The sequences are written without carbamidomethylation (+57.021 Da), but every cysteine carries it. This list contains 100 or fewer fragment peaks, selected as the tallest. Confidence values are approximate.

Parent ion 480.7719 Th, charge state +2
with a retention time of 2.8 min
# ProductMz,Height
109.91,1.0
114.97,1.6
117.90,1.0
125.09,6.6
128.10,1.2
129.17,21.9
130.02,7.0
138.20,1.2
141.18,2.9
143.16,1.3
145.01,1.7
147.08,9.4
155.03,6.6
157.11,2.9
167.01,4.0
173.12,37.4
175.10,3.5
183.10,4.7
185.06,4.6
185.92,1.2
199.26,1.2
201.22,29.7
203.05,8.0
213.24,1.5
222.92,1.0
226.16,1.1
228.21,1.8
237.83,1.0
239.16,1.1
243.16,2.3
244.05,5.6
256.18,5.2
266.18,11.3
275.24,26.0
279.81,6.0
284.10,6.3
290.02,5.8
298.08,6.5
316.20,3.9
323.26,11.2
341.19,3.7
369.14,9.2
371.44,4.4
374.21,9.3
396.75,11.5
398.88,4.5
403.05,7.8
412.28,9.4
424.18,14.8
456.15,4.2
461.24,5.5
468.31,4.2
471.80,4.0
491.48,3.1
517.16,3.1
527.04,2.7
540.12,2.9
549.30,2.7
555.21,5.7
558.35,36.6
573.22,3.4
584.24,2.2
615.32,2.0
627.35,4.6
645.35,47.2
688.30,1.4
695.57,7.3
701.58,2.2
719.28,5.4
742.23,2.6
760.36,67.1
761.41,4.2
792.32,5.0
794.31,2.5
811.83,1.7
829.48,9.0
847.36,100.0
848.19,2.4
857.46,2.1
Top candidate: LSDSPSVKK
Estimated confidence: 0.99
Mods: none; Formula: C41H73N11O15; Calculated monoisotopic mass: 959.5288 Da; Mass error: +0.5 ppm; Intensity explained: 68%; Backbone bonds with an ion: 8 of 8; Observed mass: 959.529 Da; Order not fixed by the main ion series: none
Explained peaks:
- y(8), 847.36
- y(7), 760.36
- y(6), 645.35
- a(2), 173.12
- y(5), 558.35
- b(2), 201.22
- y(2), 275.24
- y(1)-H2O or y(2)-H2O++, 129.17
- y(8)++, 424.18
- y(6)++, 323.26
- y(1), 147.08
- y(3), 374.21
- y(8)-H2O, 829.48
- b(4), 403.05
- b(3)-H2O, 298.08
- y(4), 461.24
- b(2)-H2O, 183.10
- y(6)-H2O, 627.35
- y(7) iso1, 761.41
- b(3), 316.20
- y(8) iso1, 848.19

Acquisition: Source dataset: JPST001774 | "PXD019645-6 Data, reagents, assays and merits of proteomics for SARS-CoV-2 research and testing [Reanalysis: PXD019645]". Peptides were generated by digestion with trypsin. The instrument used was Orbitrap Fusion Lumos. Fragment m/z values are accurate only to about 0.5.